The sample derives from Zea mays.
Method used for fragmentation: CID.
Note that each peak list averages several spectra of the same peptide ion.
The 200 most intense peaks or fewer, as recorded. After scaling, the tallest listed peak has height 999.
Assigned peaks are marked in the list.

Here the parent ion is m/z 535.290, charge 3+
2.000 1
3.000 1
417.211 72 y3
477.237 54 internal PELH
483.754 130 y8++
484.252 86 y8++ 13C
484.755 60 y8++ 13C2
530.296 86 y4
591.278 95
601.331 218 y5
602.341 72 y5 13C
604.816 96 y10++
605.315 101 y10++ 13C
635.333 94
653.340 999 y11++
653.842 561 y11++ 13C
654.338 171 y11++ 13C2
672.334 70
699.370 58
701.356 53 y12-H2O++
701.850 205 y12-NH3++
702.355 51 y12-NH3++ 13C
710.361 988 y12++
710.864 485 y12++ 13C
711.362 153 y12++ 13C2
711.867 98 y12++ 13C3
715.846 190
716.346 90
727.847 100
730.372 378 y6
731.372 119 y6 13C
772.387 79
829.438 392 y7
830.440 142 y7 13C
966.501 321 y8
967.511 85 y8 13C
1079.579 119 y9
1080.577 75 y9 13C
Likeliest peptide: AINPELHVEALQNR
Est. probability: 0.99
Modified residues: none
Elemental formula: C69H114N22O22
Monoisotopic mass: 1602.8478 Da
Cleavages seen: 10 of 13
Order taken from the database: A1-I2, Q12-R14